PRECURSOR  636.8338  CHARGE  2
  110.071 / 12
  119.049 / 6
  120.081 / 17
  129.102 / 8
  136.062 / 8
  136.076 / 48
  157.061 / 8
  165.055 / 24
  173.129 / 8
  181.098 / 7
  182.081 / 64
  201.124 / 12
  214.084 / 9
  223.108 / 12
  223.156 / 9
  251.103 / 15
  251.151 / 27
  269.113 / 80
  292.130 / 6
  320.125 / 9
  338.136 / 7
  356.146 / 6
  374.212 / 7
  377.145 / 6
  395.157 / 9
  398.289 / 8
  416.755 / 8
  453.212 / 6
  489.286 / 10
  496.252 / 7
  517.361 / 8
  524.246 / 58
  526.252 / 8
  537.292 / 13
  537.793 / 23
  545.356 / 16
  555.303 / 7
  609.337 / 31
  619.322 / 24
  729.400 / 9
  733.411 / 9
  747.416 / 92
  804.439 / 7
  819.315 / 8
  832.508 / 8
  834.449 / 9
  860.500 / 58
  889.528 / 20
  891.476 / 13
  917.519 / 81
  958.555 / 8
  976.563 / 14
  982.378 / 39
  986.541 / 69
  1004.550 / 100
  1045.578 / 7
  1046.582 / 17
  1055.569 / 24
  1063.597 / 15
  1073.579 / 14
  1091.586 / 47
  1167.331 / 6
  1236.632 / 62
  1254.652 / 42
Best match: RKLFSDLGSSY
Reliability: high
Modified residues: none
Molecular formula: C57H89N15O18
Calculated monoisotopic mass: 1271.6510 Da
Explained intensity: 58%
Cleavages seen: 7 of 10
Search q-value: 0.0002
Taxon: Homo sapiens
Residues the ladder does not order: R1-L3, S5-D6
Assigned peaks: 182.081 [y1] | 269.113 [y2] | 356.146 [y3] | 526.252 [y5] | 398.289 [b3] | 545.356 [b4] | 747.416 [b6] | 374.212 [b6++] | 860.500 [b7] | 917.519 [b8] | 1004.550 [b9] | 1091.586 [b10] | 251.103 [y2-H2O] | 338.136 [y3-H2O] | 395.157 [y4-H2O] | 729.400 [b6-H2O] | 986.541 [b9-H2O] | 1073.579 [b10-H2O] | 537.292 [b10-H2O++] | 517.361 [a4] | 832.508 [a7] | 889.528 [a8] | 976.563 [a9] | 1063.597 [a10] | 120.081 [imm. F] | 136.076 [imm. Y]

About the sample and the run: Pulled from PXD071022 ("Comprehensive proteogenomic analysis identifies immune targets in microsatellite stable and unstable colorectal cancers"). In terms of species, the sample is from Homo sapiens. Sample conditions: material: primary tumor tissue (colon); clinical group: colorectal adenocarcinoma; extract: HLA class I peptides (W6/32 immunoprecipitation). Note that the peptides were measured with no protease digestion. The instrument was Orbitrap Ascend.